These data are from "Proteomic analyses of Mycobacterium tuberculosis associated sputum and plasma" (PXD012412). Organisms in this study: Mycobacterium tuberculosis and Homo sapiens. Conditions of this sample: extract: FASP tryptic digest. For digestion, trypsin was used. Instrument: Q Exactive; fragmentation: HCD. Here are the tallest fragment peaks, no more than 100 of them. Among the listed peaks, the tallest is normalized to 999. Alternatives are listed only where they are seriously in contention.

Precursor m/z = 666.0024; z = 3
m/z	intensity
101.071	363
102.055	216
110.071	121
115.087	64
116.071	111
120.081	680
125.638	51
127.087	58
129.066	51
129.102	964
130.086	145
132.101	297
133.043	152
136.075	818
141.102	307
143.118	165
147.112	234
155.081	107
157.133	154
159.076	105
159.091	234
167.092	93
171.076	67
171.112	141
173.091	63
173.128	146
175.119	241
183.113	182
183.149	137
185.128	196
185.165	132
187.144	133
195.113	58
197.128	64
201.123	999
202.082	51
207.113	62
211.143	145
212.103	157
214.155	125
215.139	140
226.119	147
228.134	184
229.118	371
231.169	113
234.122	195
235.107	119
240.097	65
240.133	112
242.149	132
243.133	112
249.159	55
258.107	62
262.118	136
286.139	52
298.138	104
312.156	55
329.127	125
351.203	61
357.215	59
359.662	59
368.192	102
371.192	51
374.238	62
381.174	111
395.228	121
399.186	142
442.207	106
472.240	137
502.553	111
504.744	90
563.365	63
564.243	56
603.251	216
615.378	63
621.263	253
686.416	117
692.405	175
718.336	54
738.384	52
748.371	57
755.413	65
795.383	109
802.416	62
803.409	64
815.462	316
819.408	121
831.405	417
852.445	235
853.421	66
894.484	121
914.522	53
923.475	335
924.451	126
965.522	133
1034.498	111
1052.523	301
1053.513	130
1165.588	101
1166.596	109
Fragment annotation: [(102.055, "E immonium"), (120.081, "F immonium"), (129.102, "y1-H2O"), (130.086, "y1-NH3"), (133.043, "C(cam) immonium"), (147.112, "y1"), (286.139, "int(TSP)"), (329.127, "b2-NH3"), (359.662, "b6²⁺"), (563.365, "y4"), (603.251, "b5-H2O"), (621.263, "b5"), (692.405, "y5"), (803.409, "a7"), (831.405, "b7"), (852.445, "y6"), (923.475, "y7"), (1034.498, "y8-H2O"), (1052.523, "y8"), (1165.588, "y9"), (1166.596, "y9 iso1")]
Putative peptide: [+57.0215]-KC[+57.0215]STSPLLEAC[+57.0215]EFLRK [low]; or K[+57.0215]C[+57.0215]STSPLLEAC[+57.0215]EFLRK [very low]